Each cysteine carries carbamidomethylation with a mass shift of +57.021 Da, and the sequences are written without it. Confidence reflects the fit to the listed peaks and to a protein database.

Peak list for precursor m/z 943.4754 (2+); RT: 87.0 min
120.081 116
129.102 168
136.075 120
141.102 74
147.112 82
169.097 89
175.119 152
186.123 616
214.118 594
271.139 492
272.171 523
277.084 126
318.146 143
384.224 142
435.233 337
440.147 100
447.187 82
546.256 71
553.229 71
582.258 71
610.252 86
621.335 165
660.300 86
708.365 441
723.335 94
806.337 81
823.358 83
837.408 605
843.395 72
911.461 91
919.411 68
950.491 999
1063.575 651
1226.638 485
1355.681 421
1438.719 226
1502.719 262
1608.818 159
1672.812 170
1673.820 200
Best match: NVGLM[Oxidation]EYILESSVYPR
Est. probability: 0.99
Formula: C84H132N20O27S | Intensity explained: 89% | Cleavages seen: 13 of 15 | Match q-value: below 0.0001 | Species: Marchantia polymorpha | Residues whose order the peaks leave open: N1-V2, S12-V13
Identified fragments:
  175.119 y1
  272.171 y2
  435.233 y3
  621.335 y5
  708.365 y6
  837.408 y7
  950.491 y8
  1063.575 y9
  1226.638 y10
  1355.681 y11
  1502.719 y12
  1672.812 y14
  214.118 b2
  271.139 b3
  384.224 b4
  660.300 b6
  823.358 b7
  1438.719 y12-64
  1608.818 y14-64
  806.337 b7-17
  186.123 a2
  277.084 internal-M[Oxidation]E
  318.146 internal-GLM[Oxidation]
  440.147 internal-M[Oxidation]EY
  447.187 internal-GLM[Oxidation]E
  553.229 internal-LM[Oxidation]EY
  136.075 imm. Y
  1673.820 y14 isotope

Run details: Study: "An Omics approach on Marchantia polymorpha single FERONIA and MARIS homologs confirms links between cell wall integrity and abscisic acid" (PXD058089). Sample species: Marchantia polymorpha. Conditions of this sample: run type: fraction series; material: thallus with rhizoids; pooled conditions: Tak-1, Tak-2, Mpfer-1, Mpmri-1; extract: strong cation exchange fractionation; fraction: SCX fraction 8. Proteolysis was carried out with trypsin. The spectra come from Q Exactive Plus, and fragmentation was by HCD.